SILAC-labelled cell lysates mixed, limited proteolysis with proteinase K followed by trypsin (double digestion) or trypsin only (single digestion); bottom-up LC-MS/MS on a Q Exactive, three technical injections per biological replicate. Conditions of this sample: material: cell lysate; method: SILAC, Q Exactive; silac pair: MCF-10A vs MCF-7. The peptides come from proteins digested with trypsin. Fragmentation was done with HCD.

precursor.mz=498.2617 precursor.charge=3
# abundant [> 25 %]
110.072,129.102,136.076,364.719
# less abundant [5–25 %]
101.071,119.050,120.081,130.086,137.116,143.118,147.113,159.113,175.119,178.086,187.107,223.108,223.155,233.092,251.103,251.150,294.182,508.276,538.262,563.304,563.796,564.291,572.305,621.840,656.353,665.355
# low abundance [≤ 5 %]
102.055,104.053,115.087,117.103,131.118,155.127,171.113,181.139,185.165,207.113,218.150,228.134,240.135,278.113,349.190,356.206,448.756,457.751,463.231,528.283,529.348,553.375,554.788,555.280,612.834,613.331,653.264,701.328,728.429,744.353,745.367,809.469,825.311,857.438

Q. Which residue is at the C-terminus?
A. Arginine, R.

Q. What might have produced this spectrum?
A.
  YSVQTADHRFLR [99%]

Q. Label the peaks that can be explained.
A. 175.119 -> y1 +R | 728.429 -> y5 | 364.719 -> y5 2+ | 457.751 -> y7 2+ +AD | 508.276 -> y8 2+ +T | 572.305 -> y9 2+ +Q | 621.840 -> y10 2+ +V | 665.355 -> y11 2+ +S | 251.103 -> b2 +YS | 356.206 -> y5-NH3 2+ | 563.304 -> y9-H2O 2+ | 563.796 -> y9-NH3 2+ | 612.834 -> y10-H2O 2+ | 613.331 -> y10-NH3 2+ | 656.353 -> y11-H2O 2+ | 233.092 -> b2-H2O | 223.108 -> a2 | 159.113 -> int SV-CO | 187.107 -> int SV | 228.134 -> int VQ | 101.071 -> imm(Q) | 110.072 -> imm(H) | 120.081 -> imm(F) | 136.076 -> imm(Y)